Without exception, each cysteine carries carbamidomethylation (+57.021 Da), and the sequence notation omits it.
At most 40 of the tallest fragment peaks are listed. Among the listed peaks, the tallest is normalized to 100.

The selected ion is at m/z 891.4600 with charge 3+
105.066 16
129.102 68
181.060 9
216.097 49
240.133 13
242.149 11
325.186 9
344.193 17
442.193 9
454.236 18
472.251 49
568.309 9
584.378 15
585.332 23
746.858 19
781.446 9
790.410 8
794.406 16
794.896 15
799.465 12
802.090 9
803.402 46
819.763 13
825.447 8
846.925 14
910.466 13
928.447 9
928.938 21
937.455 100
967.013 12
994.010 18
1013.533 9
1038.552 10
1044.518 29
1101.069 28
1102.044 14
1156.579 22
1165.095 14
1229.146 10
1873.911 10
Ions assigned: 1038.552 is y9, 1873.911 is y16, 937.455 is y16++, 994.010 is y17++ +I, 1044.518 is y18++ +T, 1101.069 is y19++ +I, 1165.095 is y20++ +Q, 1229.146 is y21++ +K, 819.763 is y21+++, 216.097 is b2 +SQ, 344.193 is b3 +K, 472.251 is b4 +Q, 585.332 is b5 +I, 799.465 is b7 +TI, 928.447 is y16-H2O++, 928.938 is y16-NH3++, 1156.579 is y20-NH3++, 454.236 is b4-H2O, 568.309 is b5-NH3, 781.446 is b7-H2O, 242.149 is int(QI), 442.193 is int(PSQE)
Candidates:
* SQKQITIPSQEQEHSQKANKISY (probable, 90%)
Chemical formula: C114H186N34O40
Calculated mass: 2671.3566 Da
Precursor mass error: +0.6 ppm
Bonds covered: 7 of 22
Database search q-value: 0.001
Protein match: Semenogelin-1 (SEMG1, P04279)
Residues: 326-348
Taxon: Homo sapiens
Precursor neutral mass: 2671.358 Da
Specificity: one end was not made by the enzyme
Order taken from the database: S1-Q2, P8-H14, S15-Y23

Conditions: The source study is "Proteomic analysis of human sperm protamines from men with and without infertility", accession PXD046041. organism=Homo sapiens. Experimental condition: material: sperm; extract: acid-extracted protamines, gel bands of protamine 1 and 2. Proteins were cut into peptides with chymotrypsin. Analysis was carried out on Orbitrap Fusion Lumos.